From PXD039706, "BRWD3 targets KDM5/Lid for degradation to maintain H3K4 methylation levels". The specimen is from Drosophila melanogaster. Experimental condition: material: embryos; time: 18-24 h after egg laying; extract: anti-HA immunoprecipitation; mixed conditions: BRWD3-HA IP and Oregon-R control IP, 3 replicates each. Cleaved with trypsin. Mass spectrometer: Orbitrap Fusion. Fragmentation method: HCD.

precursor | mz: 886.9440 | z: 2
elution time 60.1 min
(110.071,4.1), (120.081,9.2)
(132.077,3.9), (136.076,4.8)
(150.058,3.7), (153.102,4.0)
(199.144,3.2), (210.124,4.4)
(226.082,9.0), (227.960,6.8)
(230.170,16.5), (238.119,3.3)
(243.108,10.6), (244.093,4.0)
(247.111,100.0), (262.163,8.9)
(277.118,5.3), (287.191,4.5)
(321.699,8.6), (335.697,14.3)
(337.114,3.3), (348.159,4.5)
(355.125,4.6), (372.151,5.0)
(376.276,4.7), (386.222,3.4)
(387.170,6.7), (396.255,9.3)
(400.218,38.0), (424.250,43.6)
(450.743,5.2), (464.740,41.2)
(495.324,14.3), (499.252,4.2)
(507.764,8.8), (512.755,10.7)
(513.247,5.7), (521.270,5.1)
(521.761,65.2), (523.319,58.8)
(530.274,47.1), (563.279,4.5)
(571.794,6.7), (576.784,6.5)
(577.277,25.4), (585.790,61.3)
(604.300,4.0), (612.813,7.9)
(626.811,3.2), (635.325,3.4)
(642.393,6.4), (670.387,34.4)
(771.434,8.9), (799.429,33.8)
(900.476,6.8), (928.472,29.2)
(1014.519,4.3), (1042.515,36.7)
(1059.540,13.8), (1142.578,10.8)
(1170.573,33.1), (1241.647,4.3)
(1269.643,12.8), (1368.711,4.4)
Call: (+229.16)-GHVFEENQVVGTPM
Confidence: 0.99
Elemental formula: C75[13C]4H122N19[15N]O24S | Explained intensity: 73% | Bonds covered: 13 of 13 | Organism: Drosophila melanogaster | Termini: one end was not made by the enzyme | Order not fixed by the main ion series: none
Fragment matches: {"110.071": "immonium H", "120.081": "immonium F", "150.058": "y1", "199.144": "int(VV)", "226.082": "int(EN-H2O)", "230.170": "intact tag", "243.108": "int(NQ)", "244.093": "int(EN)", "247.111": "y2", "277.118": "int(FE)", "287.191": "b1", "348.159": "y3", "372.151": "int(ENQ)", "387.170": "y4-H2O", "396.255": "a2", "424.250": "b2", "495.324": "a3", "512.755": "b7-H2O++", "513.247": "b7-NH3++", "521.761": "b7++", "523.319": "b3", "576.784": "b8-H2O++", "577.277": "b8-NH3++", "585.790": "b8++", "626.811": "b9-NH3++", "635.325": "b9++", "642.393": "a4", "670.387": "b4", "771.434": "a5", "799.429": "b5", "900.476": "a6", "928.472": "b6", "1014.519": "a7", "1042.515": "b7", "1142.578": "a8", "1170.573": "b8", "1241.647": "a9", "1269.643": "b9", "1368.711": "b10"}